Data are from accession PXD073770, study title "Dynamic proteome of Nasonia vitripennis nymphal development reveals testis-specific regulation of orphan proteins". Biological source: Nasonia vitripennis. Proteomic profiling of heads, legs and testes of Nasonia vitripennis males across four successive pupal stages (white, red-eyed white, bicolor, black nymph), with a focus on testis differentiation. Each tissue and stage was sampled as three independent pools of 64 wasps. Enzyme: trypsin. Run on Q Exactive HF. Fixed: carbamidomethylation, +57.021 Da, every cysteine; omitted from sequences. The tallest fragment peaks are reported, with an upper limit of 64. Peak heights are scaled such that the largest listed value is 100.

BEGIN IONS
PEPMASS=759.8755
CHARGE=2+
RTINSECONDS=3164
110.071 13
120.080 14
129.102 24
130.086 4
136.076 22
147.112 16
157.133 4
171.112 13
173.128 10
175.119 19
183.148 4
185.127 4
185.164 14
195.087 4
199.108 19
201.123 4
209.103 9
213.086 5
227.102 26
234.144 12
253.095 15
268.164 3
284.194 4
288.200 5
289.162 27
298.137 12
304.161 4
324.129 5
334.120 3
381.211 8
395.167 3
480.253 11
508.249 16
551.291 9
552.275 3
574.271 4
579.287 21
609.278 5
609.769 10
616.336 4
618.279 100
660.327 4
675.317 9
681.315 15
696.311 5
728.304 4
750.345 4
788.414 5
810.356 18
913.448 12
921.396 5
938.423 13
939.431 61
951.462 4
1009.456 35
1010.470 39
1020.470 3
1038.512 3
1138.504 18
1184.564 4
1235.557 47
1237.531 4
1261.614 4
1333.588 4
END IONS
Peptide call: LGLPEAQEGNEFSK
ID confidence: 99%
Modifications: none
Chemical formula: C66H103N17O24
Calculated monoisotopic mass: 1517.7362 Da
Error: +0.2 ppm
Bonds covered: 10 of 13
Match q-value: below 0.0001
Observed mass: 1517.736 Da
Residues whose order the peaks leave open: L1-G2, G9-E11
Peak annotations: 120.08 = imm. F, 129.10 = y1-H2O, 130.09 = y1-NH3, 147.11 = y1, 171.11 = b2, 199.11 = internal PE-CO, 227.10 = internal PE, 234.14 = y2, 268.16 = internal GLP, 284.19 = b3, 298.14 = internal PEA, 381.21 = y3, 609.28 = y11-H2O++, 609.77 = y11-NH3++, 618.28 = y11++, 681.32 = y6, 810.36 = y7, 921.40 = y8-NH3, 938.42 = y8, 1009.46 = y9, 1138.50 = y10, 1235.56 = y11